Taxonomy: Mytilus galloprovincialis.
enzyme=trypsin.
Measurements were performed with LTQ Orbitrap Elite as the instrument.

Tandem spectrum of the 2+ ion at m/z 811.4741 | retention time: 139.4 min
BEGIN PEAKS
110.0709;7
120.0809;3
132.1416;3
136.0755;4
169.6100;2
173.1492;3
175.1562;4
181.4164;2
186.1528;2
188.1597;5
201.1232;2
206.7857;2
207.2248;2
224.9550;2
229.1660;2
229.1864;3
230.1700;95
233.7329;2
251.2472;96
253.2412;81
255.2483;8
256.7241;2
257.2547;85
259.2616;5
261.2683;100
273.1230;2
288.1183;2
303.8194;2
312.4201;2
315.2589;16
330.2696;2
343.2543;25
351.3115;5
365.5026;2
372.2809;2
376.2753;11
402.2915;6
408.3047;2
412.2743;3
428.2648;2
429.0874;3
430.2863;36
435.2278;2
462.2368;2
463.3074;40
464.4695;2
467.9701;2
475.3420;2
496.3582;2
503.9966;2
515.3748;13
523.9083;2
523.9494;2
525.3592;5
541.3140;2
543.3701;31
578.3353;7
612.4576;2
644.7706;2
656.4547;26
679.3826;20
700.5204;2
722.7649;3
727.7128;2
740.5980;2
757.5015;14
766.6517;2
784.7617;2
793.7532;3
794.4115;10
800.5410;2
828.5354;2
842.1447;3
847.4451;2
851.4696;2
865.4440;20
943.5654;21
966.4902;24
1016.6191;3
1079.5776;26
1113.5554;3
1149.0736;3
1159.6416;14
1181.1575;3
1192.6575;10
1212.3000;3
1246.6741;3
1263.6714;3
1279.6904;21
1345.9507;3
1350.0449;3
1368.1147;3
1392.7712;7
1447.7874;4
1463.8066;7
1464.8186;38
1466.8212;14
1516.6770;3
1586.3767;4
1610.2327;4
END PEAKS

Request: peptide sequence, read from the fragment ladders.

The neutral mass of the precursor (m/z 811.4741, 2+) is 1620.934 Da.

y series, C-terminal end first, starting from the mass of water plus a proton (19.018):
y1 376.2753: +357.2575 = K(+229.16)
y2 463.3074: +87.0321 = S
y3 578.3353: +115.0279 = D
y4 679.3826: +101.0473 = T
y5 794.4115: +115.0289 = D
y6 865.4440: +71.0325 = A
y7 966.4902: +101.0462 = T
y8 1079.5776: +113.0874 = L/I
y9 1192.6575: +113.0799 = L/I
y10 1279.6904: +87.0329 = S
What is left from the last y ion to MH+: 342.25 = L/I with the terminal +229.16

b ladder (N-terminus first), start = proton (1.007):
b1 343.2543: +342.2470 = L/I with the terminal +229.16
b2 430.2863: +87.0320 = S
b3 543.3701: +113.0838 = L/I
b4 656.4547: +113.0846 = L/I
b5 757.5015: +101.0468 = T
b6 828.5354: +71.0339 = A
b7 943.5654: +115.0300 = D
b9 1159.6416: +216.0762 = a gap, perhaps D + T, or E + S
b10 1246.6741: +87.0325 = S
Spacing between the final b ion and MH+ minus water: 357.26 = K(+229.16)

The match is (+229.16)-LSILTADTDSK(+229.16) (calculated mass 1620.934 Da). Caveat: nothing in these steps tells L from I.

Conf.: high
Ion assignments:
376.2753	y1
463.3074	y2
578.3353	y3
679.3826	y4
794.4115	y5
865.4440	y6
966.4902	y7
1079.5776	y8
1192.6575	y9
1279.6904	y10
343.2543	b1
430.2863	b2
543.3701	b3
656.4547	b4
757.5015	b5
828.5354	b6
943.5654	b7
1159.6416	b9
1246.6741	b10
412.2743	b2-H2O
525.3592	b3-H2O
315.2589	a1
402.2915	a2
515.3748	a3
800.5410	a6
288.1183	internal-TAD
230.1700	cleaved tag